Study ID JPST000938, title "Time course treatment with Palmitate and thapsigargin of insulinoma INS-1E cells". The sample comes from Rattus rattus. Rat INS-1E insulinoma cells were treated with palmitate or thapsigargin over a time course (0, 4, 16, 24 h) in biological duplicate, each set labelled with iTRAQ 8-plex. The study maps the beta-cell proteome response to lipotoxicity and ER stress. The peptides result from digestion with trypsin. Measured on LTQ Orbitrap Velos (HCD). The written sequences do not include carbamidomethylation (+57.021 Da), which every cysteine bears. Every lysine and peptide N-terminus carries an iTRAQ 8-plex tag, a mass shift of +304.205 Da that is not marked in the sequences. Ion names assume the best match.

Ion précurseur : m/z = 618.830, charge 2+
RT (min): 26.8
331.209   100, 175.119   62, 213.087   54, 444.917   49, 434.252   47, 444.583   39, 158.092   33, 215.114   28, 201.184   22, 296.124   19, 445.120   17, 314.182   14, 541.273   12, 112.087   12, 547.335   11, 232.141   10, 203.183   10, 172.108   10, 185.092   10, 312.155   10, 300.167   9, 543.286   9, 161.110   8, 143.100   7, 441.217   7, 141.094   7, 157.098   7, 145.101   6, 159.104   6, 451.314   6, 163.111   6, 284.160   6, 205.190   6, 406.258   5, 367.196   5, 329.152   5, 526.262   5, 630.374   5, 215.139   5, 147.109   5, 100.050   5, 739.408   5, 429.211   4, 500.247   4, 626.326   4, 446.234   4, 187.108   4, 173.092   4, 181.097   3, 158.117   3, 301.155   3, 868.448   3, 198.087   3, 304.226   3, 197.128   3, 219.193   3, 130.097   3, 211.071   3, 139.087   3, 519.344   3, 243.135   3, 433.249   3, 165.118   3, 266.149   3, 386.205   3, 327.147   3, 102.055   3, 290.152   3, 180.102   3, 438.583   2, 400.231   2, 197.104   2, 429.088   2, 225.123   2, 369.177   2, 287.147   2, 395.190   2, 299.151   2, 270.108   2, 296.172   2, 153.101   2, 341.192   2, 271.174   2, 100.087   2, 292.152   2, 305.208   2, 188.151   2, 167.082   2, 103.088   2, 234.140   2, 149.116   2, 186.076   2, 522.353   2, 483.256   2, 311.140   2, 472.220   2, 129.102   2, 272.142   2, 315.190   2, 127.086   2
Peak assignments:
* 102.055 = immonium E
* 112.087 = immonium R-17
* 158.092 = y1-17
* 175.119 = y1
* 215.114 = y2-17
* 232.141 = y2
* 272.142 = y5^2
* 305.208 = intact tag
* 312.155 = internal PDV
* 314.182 = y3-17
* 315.190 = y3-17 iso1
* 331.209 = y3
* 369.177 = internal PDVG
* 406.258 = a1
* 429.211 = y4-17
* 434.252 = b1
* 446.234 = y4
* 519.344 = a2
* 526.262 = y5-17
* 543.286 = y5
* 547.335 = b2
* 626.326 = y6-64
* 630.374 = b3-64
* 739.408 = y7-64
Possible sequences: {"ELM[Oxidation]PDVGR": "99%"}
Formula: C45[13C]7H89N14[15N]O17S
Bonds covered: 7 of 7
Measured neutral mass: 1235.645 Da
Residues the ladder does not order: none